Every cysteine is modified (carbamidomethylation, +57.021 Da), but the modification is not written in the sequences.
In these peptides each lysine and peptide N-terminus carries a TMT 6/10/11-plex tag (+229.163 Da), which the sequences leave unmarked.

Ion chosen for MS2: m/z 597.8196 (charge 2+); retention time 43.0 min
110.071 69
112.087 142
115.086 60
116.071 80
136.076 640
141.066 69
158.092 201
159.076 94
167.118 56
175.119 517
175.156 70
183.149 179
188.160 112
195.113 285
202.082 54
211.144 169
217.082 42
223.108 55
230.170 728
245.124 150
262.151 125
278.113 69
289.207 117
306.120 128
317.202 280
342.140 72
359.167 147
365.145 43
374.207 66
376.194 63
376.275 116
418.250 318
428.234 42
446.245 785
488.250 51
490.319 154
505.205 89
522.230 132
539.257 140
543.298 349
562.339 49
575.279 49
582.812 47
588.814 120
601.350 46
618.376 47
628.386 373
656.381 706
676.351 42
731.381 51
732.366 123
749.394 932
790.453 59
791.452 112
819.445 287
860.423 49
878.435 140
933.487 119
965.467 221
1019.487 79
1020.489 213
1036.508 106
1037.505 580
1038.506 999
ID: SEPIYNSR
Estimated confidence: 0.99
Modified residues: only the fixed ones; Share of listed intensity explained: 68%; Bond coverage: 7 of 7; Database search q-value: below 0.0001; Taxon: Homo sapiens; Residues the ladder does not order: none
Fragment assignments: {"175.119": "y1", "262.151": "y2", "376.194": "y3", "539.257": "y4", "749.394": "y6", "878.435": "y7", "317.202": "b1", "446.245": "b2", "543.298": "b3", "656.381": "b4", "819.445": "b5", "933.487": "b6", "158.092": "y1-NH3", "245.124": "y2-NH3", "359.167": "y3-NH3", "522.230": "y4-NH3", "731.381": "y6-H2O", "732.366": "y6-NH3", "860.423": "y7-H2O", "428.234": "b2-H2O", "289.207": "a1", "418.250": "a2", "628.386": "a4", "791.452": "a5", "588.814": "p-H2O++", "183.149": "internal PI-CO", "202.082": "internal NS", "211.144": "internal PI", "278.113": "internal YN", "365.145": "internal YNS", "374.207": "internal PIY", "488.250": "internal PIYN", "575.279": "internal PIYNS", "112.087": "imm(R-NH3)", "136.076": "imm(Y)", "230.170": "intact tag"}

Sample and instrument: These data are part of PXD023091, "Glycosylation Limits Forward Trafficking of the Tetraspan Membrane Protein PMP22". The sample originates from Homo sapiens. HEK293 cells transfected with myc-PMP22 variants; anti-myc co-IP from CHAPS lysates, chloroform/methanol precipitation, trypsin digestion, TMT 6-plex labelling; MudPIT LC-MS/MS on Q Exactive HF or Exploris 480, DDA HCD. Sample details: strain: HEK293; material: cell lysate; treatment: anti-myc co-immunoprecipitation (PMP22 bait); extract: anti-myc immunoprecipitate; method: TMT 6-plex, MudPIT LC-MS/MS. enzyme=trypsin. Fragmentation method: HCD.